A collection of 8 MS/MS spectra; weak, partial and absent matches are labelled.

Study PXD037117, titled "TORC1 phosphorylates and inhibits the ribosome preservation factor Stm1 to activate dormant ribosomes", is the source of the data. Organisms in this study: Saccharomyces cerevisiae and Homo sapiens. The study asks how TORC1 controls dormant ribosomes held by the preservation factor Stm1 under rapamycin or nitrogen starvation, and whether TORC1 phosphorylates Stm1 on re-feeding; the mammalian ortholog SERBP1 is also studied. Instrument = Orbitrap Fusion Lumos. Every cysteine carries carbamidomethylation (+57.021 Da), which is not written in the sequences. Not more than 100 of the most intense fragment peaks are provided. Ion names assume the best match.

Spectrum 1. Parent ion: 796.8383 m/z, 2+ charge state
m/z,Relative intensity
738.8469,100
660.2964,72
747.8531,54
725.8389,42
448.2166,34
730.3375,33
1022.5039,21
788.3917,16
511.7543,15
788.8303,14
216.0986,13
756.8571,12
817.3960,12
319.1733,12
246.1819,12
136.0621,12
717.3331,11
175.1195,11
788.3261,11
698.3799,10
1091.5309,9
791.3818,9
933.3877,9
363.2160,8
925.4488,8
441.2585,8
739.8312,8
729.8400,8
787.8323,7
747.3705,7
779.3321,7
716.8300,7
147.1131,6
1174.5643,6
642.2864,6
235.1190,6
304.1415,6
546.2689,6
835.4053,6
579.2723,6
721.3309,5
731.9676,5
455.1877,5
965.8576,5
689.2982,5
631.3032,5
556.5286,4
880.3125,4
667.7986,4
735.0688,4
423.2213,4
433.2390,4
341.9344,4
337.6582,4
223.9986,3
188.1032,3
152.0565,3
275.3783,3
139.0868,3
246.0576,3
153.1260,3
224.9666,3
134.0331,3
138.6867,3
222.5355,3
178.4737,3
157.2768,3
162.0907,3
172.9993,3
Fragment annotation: 175.1195 = y1, 188.1032 = a2, 216.0986 = b2, 235.1190 = internal-PH, 319.1733 = y3, 363.2160 = internal-PHK, 448.2166 = y4, 511.7543 = y9^2, 546.2689 = y10-H3PO4^2, 642.2864 = y6-H2O, 660.2964 = y6, 689.2982 = y12^2, 747.8531 = parent-H3PO4^2, 787.8323 = parent-H2O^2, 788.3261 = parent-NH3^2, 788.3917 = y7, 788.8303 = parent-NH3^2 iso1, 835.4053 = b8-H3PO4, 925.4488 = y8, 933.3877 = b8, 1022.5039 = y9, 1091.5309 = y10-H3PO4
Top candidate: NTSTS[Phospho]PHKPDEGSR (confidence 98%)
Cleavages seen: 8 of 13

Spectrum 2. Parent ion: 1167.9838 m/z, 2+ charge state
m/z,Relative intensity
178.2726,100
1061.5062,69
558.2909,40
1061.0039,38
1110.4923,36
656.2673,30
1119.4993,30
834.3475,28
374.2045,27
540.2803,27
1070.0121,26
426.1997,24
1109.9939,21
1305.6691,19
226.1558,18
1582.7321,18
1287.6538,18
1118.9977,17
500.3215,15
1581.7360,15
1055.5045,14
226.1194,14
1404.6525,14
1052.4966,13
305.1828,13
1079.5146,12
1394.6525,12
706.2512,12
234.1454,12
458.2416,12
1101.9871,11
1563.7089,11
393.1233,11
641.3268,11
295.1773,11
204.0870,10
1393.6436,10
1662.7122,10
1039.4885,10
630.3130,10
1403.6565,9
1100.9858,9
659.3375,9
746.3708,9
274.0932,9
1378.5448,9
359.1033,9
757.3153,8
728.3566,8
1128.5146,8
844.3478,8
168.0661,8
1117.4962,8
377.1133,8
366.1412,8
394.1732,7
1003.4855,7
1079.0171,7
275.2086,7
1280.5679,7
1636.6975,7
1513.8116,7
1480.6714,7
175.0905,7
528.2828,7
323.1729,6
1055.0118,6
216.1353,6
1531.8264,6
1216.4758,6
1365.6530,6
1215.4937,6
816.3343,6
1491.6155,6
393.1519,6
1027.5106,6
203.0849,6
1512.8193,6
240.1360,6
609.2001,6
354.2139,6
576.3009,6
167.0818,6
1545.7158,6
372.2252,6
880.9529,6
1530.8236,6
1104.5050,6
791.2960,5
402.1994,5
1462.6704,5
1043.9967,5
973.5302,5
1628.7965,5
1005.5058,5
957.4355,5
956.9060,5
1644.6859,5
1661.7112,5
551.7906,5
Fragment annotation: 216.1353 = y2-H2O, 234.1454 = y2, 305.1828 = y3, 359.1033 = b3-H2O, 374.2045 = y4-H3PO4, 377.1133 = b3, 393.1519 = internal-S[Phospho]PK, 558.2909 = y6-H3PO4, 609.2001 = b5-H3PO4, 656.2673 = y6, 659.3375 = y7-H3PO4, 706.2512 = b6-H3PO4, 746.3708 = y8-H3PO4, 757.3153 = y7, 834.3475 = b7-H3PO4, 844.3478 = y8, 957.4355 = y9, 1117.4962 = b10-H3PO4, 1118.9977 = parent-H3PO4^2, 1119.4993 = parent-H3PO4^2 iso1, 1280.5679 = b11-H3PO4, 1305.6691 = y13-H3PO4, 1378.5448 = b11, 1393.6436 = b12-H3PO4, 1394.6525 = b12-H3PO4 iso1, 1403.6565 = y13, 1404.6525 = y13 iso1, 1480.6714 = b13-H3PO4, 1491.6155 = b12, 1530.8236 = y15-H3PO4, 1531.8264 = y15-H3PO4 iso1, 1581.7360 = b14-H3PO4, 1582.7321 = b14-H3PO4 iso1, 1628.7965 = y15, 1661.7112 = b14-H2O, 1662.7122 = b14-H2O iso1
Top candidate: DTCYS[Phospho]PKPSVYLSTPSS[Phospho]ASK (confidence 80%); or DTCYS[Phospho]PKPSVYLSTPS[Phospho]SASK (confidence 15%)

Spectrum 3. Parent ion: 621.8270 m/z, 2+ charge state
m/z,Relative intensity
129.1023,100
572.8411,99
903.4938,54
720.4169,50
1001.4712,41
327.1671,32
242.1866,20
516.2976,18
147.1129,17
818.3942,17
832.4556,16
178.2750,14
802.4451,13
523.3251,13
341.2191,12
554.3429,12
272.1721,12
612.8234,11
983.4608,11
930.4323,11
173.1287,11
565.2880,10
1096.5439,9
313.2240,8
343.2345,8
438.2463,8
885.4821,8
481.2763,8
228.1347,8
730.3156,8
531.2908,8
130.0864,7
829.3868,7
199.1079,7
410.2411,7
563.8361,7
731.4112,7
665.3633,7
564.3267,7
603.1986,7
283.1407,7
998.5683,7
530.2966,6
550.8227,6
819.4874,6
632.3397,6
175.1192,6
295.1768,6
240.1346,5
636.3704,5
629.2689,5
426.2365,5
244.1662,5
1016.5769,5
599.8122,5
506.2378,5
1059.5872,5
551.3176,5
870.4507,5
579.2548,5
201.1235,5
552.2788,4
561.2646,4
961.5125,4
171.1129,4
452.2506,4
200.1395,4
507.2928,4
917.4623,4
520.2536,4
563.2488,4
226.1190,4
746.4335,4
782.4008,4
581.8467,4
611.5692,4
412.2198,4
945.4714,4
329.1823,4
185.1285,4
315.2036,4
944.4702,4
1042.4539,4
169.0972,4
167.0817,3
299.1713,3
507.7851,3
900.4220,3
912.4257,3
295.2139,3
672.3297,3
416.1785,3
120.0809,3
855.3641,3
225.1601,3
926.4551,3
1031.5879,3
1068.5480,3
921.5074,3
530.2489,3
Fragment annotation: none made
Top candidate: unassigned

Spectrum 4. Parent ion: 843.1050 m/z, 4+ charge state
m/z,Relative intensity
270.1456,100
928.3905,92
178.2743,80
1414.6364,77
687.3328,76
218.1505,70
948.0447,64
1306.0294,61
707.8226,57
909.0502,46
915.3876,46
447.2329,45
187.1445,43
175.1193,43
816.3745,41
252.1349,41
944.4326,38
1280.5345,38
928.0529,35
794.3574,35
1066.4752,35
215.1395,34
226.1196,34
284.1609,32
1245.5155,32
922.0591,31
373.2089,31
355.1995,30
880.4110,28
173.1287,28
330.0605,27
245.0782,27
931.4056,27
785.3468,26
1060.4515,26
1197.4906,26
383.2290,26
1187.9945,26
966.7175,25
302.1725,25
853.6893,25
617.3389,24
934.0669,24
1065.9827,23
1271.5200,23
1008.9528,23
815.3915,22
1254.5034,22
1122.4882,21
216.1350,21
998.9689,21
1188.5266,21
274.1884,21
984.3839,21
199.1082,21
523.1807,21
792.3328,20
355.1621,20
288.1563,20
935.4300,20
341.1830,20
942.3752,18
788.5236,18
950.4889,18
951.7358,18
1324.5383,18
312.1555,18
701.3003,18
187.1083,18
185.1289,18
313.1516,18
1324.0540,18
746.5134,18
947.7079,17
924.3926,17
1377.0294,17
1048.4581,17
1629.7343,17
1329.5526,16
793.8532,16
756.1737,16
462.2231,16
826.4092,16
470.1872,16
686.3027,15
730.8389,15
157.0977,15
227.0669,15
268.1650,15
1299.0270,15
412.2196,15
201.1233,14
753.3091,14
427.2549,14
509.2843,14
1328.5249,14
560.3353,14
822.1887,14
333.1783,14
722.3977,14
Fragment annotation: 187.1083 = b2, 201.1233 = y2-NH3, 218.1505 = y2, 226.1196 = internal-AGP, 270.1456 = b3-H2O, 284.1609 = internal-STL-H2O, 288.1563 = b3, 302.1725 = internal-STL, 333.1783 = y3, 355.1621 = internal-EPQ, 355.1995 = internal-KPE, 373.2089 = internal-STLA, 383.2290 = b4-H2O, 462.2231 = y4, 470.1872 = internal-DEPQ, 687.3328 = y6, 707.8226 = y12^2, 792.3328 = y20^3, 815.3915 = y14^2, 816.3745 = y7, 931.4056 = y8, 935.4300 = y16-H2O^2, 944.4326 = y16^2, 947.7079 = y24^3, 966.7175 = y25^3, 1008.9528 = y17^2, 1060.4515 = y9, 1065.9827 = y18^2, 1066.4752 = y18^2 iso1, 1187.9945 = y20^2, 1188.5266 = y10, 1245.5155 = y21^2, 1280.5345 = y22-NH3^2, 1414.6364 = y12, 1629.7343 = y14
Top candidate: VSTLAGPS[Phospho]SDDENEEESKPEKEDEPQEDAK (confidence 55%); or VSTLAGPSS[Phospho]DDENEEESKPEKEDEPQEDAK (confidence 30%); or VST[Phospho]LAGPSSDDENEEESKPEKEDEPQEDAK (confidence 10%)

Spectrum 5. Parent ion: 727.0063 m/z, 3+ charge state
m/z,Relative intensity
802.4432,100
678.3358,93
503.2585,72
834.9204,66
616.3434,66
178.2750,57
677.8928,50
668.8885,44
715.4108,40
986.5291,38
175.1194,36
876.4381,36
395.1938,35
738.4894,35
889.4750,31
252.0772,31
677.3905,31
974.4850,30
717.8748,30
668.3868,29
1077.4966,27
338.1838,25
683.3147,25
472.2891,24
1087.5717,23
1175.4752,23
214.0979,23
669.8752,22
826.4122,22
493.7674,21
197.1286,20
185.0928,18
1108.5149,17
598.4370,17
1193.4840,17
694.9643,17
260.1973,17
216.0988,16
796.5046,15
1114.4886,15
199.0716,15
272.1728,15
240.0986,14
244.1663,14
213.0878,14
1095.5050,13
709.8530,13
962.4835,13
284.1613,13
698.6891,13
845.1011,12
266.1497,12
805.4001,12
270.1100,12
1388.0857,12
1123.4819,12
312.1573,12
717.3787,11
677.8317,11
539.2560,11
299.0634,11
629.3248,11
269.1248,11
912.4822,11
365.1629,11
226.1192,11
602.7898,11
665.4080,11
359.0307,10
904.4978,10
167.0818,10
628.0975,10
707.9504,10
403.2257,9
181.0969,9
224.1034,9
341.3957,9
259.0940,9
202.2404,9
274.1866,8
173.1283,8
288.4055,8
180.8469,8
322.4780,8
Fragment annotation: 175.1194 = y1, 199.0716 = b2-H2O, 312.1573 = b3-H2O, 493.7674 = y9^2, 503.2585 = y4, 616.3434 = y5, 683.3147 = internal-PGREEN, 715.4108 = y6, 802.4432 = y7, 826.4122 = y15-NH3^2, 834.9204 = y15^2, 876.4381 = y16-H3PO4^2, 889.4750 = y8, 986.5291 = y9, 1095.5050 = b10-H3PO4, 1175.4752 = b10-H2O, 1193.4840 = b10
Top candidate: ESLT[Phospho]PGREENPSSVLAQER (confidence 95%)
Cleavages seen: 8 of 18

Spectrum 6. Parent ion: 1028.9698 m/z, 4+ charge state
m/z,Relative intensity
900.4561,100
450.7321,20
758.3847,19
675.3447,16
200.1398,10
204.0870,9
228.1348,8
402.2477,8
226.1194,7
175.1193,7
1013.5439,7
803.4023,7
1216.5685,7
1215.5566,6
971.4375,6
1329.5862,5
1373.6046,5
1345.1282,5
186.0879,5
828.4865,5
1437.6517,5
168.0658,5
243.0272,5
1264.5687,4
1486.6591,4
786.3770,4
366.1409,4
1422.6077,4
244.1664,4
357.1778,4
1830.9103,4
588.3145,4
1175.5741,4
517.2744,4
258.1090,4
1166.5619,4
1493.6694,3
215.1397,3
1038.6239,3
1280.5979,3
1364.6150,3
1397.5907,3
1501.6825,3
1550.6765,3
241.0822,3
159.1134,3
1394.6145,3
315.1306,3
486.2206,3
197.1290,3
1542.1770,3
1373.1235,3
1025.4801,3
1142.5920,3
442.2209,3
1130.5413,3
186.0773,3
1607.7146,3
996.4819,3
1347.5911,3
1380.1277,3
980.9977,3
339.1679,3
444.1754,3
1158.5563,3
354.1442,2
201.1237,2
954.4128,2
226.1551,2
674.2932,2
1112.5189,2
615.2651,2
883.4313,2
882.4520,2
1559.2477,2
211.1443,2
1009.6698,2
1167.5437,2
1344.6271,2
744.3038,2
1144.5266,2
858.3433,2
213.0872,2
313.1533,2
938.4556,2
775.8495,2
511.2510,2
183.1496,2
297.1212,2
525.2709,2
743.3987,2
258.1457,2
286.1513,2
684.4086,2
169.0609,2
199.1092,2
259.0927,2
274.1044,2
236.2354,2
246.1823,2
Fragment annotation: 175.1193 = y1, 183.1496 = internal-LP-CO, 186.0879 = internal-GQ, 200.1398 = a2, 201.1237 = internal-SL, 211.1443 = internal-LP, 226.1194 = internal-PQ, 228.1348 = b2, 241.0822 = internal-EE-H2O, 258.1090 = internal-QE, 259.0927 = internal-EE, 274.1044 = internal-SAD, 286.1513 = y2-NH3, 297.1212 = internal-EGQ-H2O, 313.1533 = internal-PQS, 315.1306 = internal-EGQ, 339.1679 = b3-H2O, 357.1778 = b3, 402.2477 = y3, 442.2209 = y8-NH3^2, 444.1754 = internal-EEGQ, 450.7321 = y8^2, 486.2206 = b4, 517.2744 = y4, 588.3145 = y5, 615.2651 = b5, 675.3447 = y6, 744.3038 = b6, 786.3770 = y7-NH3, 803.4023 = y7, 858.3433 = b7, 882.4520 = y8-H2O, 883.4313 = y8-NH3, 900.4561 = y8, 954.4128 = b8-NH3, 971.4375 = b8, 1013.5439 = y9, 1142.5920 = y10, 1167.5437 = y20-NH3^2, 1264.5687 = b21^2, 1344.6271 = b23-H3PO4^2, 1345.1282 = b23-H3PO4^2 iso1, 1373.1235 = b24-H3PO4^2, 1373.6046 = b24-H3PO4^2 iso1, 1501.6825 = b26-H3PO4^2, 1550.6765 = b26^2
Top candidate: NLEEEENLGKGEYQESLRS[Phospho]LEEEGQELPQSADVQR (confidence 50%); or NLEEEENLGKGEYQES[Phospho]LRSLEEEGQELPQSADVQR (confidence 50%)

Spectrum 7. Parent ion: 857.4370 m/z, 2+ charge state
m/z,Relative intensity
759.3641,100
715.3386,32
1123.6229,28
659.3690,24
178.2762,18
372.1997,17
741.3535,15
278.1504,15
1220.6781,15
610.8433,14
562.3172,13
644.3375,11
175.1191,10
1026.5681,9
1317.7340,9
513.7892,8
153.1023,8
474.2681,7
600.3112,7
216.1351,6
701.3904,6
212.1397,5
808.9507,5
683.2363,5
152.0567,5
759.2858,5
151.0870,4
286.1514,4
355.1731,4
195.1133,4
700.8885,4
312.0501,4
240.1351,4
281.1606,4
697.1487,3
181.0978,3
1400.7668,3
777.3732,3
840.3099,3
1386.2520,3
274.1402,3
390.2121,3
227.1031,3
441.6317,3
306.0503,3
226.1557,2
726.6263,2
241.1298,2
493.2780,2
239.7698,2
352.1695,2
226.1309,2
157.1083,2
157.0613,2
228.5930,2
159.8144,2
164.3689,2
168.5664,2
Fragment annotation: none made
Top candidate: unassigned

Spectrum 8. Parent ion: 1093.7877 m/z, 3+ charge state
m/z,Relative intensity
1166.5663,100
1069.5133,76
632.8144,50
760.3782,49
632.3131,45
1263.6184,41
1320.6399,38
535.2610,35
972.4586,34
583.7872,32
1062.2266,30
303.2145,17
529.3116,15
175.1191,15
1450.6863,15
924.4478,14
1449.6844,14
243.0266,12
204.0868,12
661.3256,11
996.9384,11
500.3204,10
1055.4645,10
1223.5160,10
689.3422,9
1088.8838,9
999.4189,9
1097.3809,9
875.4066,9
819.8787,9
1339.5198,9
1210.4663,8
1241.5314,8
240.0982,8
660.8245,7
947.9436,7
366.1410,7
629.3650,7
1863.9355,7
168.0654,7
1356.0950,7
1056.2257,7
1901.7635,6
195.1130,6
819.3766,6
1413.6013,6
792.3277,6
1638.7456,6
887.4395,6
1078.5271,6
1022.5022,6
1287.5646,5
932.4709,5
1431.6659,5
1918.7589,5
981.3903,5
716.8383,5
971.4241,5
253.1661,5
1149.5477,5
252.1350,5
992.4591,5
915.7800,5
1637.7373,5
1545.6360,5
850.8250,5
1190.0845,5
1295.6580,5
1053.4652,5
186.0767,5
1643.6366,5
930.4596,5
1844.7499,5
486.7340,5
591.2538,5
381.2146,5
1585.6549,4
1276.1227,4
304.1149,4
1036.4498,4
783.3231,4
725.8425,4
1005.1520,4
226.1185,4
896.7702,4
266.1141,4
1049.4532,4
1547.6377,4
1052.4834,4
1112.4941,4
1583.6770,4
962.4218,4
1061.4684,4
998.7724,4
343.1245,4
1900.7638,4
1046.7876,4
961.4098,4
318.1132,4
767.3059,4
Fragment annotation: 175.1191 = y1, 195.1130 = internal-PP, 252.1350 = internal-GPP, 303.2145 = y2, 304.1149 = internal-STD, 318.1132 = internal-GME, 486.7340 = y8^2, 529.3116 = y4, 535.2610 = y9^2, 583.7872 = y10^2, 632.3131 = y11^2, 632.8144 = y11^2 iso1, 660.8245 = y12^2, 661.3256 = y12^2 iso1, 689.3422 = y5, 716.8383 = y13-NH3^2, 760.3782 = y6, 783.3231 = b8-H3PO4, 819.3766 = y15^2, 819.8787 = y15^2 iso1, 875.4066 = y7, 962.4218 = y18-NH3^2, 972.4586 = y8, 1052.4834 = y9-NH3, 1069.5133 = y9, 1097.3809 = b10, 1112.4941 = b11-H3PO4, 1166.5663 = y10, 1210.4663 = b11, 1241.5314 = b12-H3PO4, 1263.6184 = y11, 1320.6399 = y12, 1339.5198 = b12, 1431.6659 = y13-H2O, 1449.6844 = y13, 1450.6863 = y13 iso1, 1637.7373 = y15, 1638.7456 = y15 iso1, 1918.7589 = b19-H3PO4
Top candidate: S[Phospho]TSVDHSSTDLESTDGMEGPPPPDACPEKR (confidence 40%); or STSVDHS[Phospho]STDLESTDGMEGPPPPDACPEKR (confidence 15%); or STS[Phospho]VDHSSTDLESTDGMEGPPPPDACPEKR (confidence 15%); or ST[Phospho]SVDHSSTDLESTDGMEGPPPPDACPEKR (confidence 10%); or other (confidence 20%)